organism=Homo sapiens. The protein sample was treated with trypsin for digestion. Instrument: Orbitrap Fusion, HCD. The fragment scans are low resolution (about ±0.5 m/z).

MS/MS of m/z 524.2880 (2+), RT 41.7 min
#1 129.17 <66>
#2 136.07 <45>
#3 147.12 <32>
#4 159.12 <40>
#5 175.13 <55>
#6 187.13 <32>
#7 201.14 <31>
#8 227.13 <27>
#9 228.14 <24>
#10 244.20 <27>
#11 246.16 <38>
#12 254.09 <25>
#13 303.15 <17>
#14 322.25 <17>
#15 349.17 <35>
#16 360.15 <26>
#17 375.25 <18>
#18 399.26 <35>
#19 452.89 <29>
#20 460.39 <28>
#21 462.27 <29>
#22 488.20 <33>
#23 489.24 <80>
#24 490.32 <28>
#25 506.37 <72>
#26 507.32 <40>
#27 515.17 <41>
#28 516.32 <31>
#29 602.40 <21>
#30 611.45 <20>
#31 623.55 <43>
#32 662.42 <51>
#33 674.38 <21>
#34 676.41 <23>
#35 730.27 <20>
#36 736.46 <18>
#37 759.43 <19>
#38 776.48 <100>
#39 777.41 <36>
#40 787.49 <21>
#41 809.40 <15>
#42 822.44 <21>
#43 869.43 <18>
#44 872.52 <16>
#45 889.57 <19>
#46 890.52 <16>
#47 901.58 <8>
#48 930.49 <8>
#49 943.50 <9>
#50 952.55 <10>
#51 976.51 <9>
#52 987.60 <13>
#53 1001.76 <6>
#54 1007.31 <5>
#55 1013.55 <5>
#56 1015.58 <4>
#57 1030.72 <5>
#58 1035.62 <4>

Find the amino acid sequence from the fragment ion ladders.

Since the precursor at m/z 524.2880 has charge 2+, its neutral mass is 1046.561 Da.

y fragments, read from the C-terminus, starting with one water and one proton (19.018):
y1 147.12: +128.10 = K/Q
y3 349.17: +202.05 = tentatively A + M, or C + V, or D + S, or T + T, order unknown
y4 462.27: +113.10 = L/I
y6 662.42: +200.15 = tentatively A + E, or C + P, or L/I + S, or T + V, order unknown
y7 776.48: +114.06 = N
y8 889.57: +113.09 = L/I
y9 976.51: +86.94 = S
What is left from the last y ion to MH+: 71.06 = A

The b ions, taken from the N-terminus, build up from a proton (1.007):
b2 159.12: +158.11 = tentatively A + S, or G + T, order unknown
b(n) 901.58: +742.46 = an unassigned stretch
Last b ion to MH+ minus water: 127.98 = K/Q

What the steps support is ASLN(200.15 Da)L(202.05 Da)(K/Q); they leave the rest open. L stands for leucine or isoleucine, which have the same mass.

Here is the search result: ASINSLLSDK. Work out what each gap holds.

- SL: calculated 200.116, observed 200.15
- SD: calculated 202.059, observed 202.05
Whole peptide: calculated 1046.561 Da, measured 1046.561.

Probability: 99%
Peak identities:
129.17,y1-18
147.12,y1
159.12,b2
244.20,a3 or y2-18
254.09,b3-18
349.17,y3
462.27,y4
515.17,prec-18(2+)
662.42,y6
759.43,y7-17
776.48,y7
777.41,y7 iso1
872.52,y8-17
889.57,y8
901.58,b9
976.51,y9